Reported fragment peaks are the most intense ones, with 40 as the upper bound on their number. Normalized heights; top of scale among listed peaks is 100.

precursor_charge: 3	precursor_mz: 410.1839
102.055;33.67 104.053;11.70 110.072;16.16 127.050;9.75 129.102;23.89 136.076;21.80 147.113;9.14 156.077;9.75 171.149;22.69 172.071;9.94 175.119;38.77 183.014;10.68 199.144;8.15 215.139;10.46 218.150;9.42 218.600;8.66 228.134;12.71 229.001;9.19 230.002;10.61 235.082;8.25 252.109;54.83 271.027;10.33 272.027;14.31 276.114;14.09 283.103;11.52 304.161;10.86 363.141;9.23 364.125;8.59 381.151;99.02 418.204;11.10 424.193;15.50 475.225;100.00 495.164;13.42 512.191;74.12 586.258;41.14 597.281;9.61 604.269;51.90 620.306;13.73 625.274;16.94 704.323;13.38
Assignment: NHEMLEGNER 0.99
Mods: none; Molecular formula: C48H77N17O19S; Error: -0.3 ppm; Explained intensity: 70%; Backbone bonds with an ion: 8 of 9; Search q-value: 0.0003; Protein match: Glutamate receptor (GRIA2, A0A4X1U552); Species: Sus scrofa
Peak labels: 102.055 -> immonium E, 104.053 -> immonium M, 110.072 -> immonium H, 172.071 -> internal GN, 175.119 -> y1+, 235.082 -> b2-NH3+, 252.109 -> b2+, 304.161 -> y2+, 363.141 -> b3-H2O+, 364.125 -> b3-NH3+, 381.151 -> b3+, 418.204 -> y3+, 475.225 -> y4+, 495.164 -> b4-NH3+, 512.191 -> b4+, 586.258 -> y5-H2O+, 597.281 -> a5+, 604.269 -> y5+, 625.274 -> b5+

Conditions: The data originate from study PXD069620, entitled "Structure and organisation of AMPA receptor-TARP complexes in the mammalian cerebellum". Taxonomy: Sus scrofa domesticus. The sample: material: cerebellar synaptosome AMPA receptor complexes; treatment: GluA4 nanobody (Nb74) pull-down. Digestion was done with trypsin. MS/MS on Q Exactive Plus, fragmentation by HCD.